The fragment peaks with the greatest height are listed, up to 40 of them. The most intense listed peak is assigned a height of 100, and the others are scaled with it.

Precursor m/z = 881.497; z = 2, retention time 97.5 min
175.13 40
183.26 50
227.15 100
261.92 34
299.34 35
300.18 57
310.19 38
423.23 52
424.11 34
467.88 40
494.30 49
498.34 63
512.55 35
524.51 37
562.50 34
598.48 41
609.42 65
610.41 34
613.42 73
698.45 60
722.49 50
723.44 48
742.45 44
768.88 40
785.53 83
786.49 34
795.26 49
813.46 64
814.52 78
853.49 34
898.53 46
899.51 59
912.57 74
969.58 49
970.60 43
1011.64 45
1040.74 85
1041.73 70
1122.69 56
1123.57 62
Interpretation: (-17.03)-QVVIADIAALSTVHVSR, 99%
Modifications: cyclisation to pyroglutamate on the N-terminus | Elemental formula: C78H132N22O24 | Theoretical neutral mass: 1760.9785 Da | Order taken from the database: Q1-V3, T12-V13, H14-S16
Ions assigned:
175.13  y1
498.34  y4
698.45  y6
785.53  y7
898.53  y8
969.58  y9
1040.74  y10
310.19  b3
423.23  b4
494.30  b5
609.42  b6
722.49  b7
183.26  a2
610.41  b6 13C
786.49  y7 13C
1041.73  y10 13C

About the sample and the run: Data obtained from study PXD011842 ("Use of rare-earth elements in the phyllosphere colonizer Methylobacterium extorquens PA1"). Taxonomy: Methylorubrum extorquens PA1. Sample conditions: strain: PA1; material: bacterial cells. The peptides result from digestion with trypsin. For these measurements the instrument was Orbitrap Fusion and fragmentation was done by HCD. Fragments were measured at unit resolution, so match them within 0.5 m/z.